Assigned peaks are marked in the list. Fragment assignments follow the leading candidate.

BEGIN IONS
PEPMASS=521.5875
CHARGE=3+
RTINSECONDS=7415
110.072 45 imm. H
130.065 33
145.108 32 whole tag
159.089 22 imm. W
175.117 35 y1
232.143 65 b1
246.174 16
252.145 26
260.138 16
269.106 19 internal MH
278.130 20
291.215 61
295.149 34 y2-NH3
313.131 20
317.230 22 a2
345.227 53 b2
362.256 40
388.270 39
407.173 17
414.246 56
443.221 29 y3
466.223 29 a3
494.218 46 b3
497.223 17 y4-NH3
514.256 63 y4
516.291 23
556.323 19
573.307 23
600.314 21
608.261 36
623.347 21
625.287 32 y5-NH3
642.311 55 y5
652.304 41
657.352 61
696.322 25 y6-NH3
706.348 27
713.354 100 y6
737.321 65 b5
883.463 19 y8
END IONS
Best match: (itraq4)-SIC(mmts)WGIAQAMHR
Confidence: 0.99
Mods: an iTRAQ 4-plex tag on the N-terminus and methylthio (MMTS) blocking on C3
Molecular formula: C64[13C]3H107N20[15N]O16S3
Calculated monoisotopic mass: 1561.7438 Da
Precursor error: -2.0 ppm
Cleavages seen: 10 of 11
Precursor neutral mass: 1561.741 Da
Order not shown by the fragments: M10-H11

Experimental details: The sample comes from Acidithiobacillus ferrooxidans ATCC 53993. The sample was digested using trypsin. The data come from TripleTOF 5600.